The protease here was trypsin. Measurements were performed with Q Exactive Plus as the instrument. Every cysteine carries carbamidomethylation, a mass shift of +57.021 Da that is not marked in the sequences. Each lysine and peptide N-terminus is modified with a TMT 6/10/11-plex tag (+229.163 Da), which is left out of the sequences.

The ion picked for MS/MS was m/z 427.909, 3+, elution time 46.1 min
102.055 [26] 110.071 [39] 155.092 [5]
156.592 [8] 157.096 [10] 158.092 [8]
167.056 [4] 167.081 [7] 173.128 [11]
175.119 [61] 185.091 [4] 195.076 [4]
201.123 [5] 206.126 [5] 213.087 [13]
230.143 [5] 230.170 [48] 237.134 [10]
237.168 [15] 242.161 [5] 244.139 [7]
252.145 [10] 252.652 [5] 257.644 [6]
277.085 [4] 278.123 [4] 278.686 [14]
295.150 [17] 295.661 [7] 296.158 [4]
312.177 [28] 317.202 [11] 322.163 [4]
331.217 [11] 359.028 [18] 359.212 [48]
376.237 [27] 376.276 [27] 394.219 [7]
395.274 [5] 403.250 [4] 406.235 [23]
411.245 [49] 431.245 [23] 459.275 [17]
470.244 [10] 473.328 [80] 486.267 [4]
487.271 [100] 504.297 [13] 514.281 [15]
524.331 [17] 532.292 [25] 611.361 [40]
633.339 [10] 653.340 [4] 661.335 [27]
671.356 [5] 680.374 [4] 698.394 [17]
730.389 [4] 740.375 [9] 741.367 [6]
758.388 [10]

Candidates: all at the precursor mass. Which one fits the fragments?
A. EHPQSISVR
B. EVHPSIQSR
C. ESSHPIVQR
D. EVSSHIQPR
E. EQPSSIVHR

EQPSSIVHR, option E. Matched b and y ions by option: 2 for A, 3 for B, 2 for C, 2 for D and 12 for E.

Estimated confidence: secure
Annotation: 102.055 [immonium E]; 110.071 [immonium H]; 156.592 [y2(2+)]; 157.096 [internal PS-28]; 158.092 [y1-17]; 167.081 [internal PS-18]; 173.128 [internal SI-28]; 175.119 [y1]; 185.091 [internal PS]; 201.123 [internal SI]; 206.126 [y3(2+)]; 230.170 [whole tag]; 237.134 [internal VH]; 295.150 [y2-17]; 312.177 [y2]; 331.217 [a1]; 359.212 [b1]; 394.219 [y3-17]; 411.245 [y3]; 459.275 [a2]; 470.244 [b2-17]; 487.271 [b2]; 524.331 [y4]; 611.361 [y5]; 653.340 [b4-18]; 671.356 [b4]; 698.394 [y6]; 730.389 [a5]; 740.375 [b5-18]; 741.367 [b5-17]; 758.388 [b5]